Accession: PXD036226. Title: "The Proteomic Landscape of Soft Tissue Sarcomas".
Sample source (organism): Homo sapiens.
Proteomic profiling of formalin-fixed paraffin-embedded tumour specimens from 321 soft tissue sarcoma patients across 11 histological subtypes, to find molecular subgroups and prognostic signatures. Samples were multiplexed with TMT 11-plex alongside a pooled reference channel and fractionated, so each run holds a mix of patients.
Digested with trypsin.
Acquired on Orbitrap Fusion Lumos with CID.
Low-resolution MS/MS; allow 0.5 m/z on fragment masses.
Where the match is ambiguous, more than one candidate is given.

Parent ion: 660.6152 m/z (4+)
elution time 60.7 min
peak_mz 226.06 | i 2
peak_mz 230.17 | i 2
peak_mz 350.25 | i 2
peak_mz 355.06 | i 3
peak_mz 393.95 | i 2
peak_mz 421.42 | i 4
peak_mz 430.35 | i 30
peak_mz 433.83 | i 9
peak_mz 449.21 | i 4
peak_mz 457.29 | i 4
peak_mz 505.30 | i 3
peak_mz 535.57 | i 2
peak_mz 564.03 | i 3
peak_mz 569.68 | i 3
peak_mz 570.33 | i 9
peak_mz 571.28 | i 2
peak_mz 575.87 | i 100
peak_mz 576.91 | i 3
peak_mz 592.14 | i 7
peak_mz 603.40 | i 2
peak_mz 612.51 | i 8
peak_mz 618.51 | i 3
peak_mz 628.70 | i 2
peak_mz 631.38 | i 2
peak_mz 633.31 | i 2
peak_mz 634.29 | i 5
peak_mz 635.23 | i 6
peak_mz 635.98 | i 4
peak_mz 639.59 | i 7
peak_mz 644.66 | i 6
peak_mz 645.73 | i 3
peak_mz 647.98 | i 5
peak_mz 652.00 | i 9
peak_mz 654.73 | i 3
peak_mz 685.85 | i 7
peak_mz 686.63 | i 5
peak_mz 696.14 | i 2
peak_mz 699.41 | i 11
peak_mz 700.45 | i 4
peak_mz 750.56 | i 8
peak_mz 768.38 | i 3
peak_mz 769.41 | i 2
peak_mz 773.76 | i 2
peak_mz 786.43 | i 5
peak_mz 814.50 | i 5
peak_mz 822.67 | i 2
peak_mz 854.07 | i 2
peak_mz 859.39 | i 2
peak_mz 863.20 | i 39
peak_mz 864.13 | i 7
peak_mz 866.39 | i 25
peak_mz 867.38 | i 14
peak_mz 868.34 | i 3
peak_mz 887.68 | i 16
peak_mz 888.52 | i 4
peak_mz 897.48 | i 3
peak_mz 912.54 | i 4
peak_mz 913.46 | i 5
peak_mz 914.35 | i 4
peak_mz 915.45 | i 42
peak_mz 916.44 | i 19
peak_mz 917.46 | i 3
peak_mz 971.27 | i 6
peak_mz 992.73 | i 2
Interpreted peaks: 433.83 (y(8)++), 457.29 (b(2)), 570.33 (b(3)), 571.28 (b(3) isotope), 575.87 (y(13)+++), 612.51 (y(9)++), 685.85 (y(10)++), 699.41 (b(4)), 700.45 (b(4) isotope), 750.56 (y(11)++), 768.38 (b(5)-H2O), 786.43 (b(5)), 814.50 (y(12)++), 863.20 (y(13)++), 866.39 (y(8)), 867.38 (y(8) isotope), 887.68 (b(11)++), 897.48 (b(6)-H2O), 915.45 (b(6)), 916.44 (b(6) isotope)
Possible sequences: {"[+229.1629]-INLESEPQEFK[+229.1629]PIGTAHN[+0.9840]R": "90%"}
PTMs: a TMT 6/10/11-plex tag on the N-terminus, a TMT 6/10/11-plex tag on K11 and deamidation on N18; Molecular formula: C111[13C]8H189N29[15N]2O36; Calculated monoisotopic mass: 2638.4121 Da; Matched intensity: 65%; Bond coverage: 10 of 18; Stretches of unproven order: I1-N2, P12-R19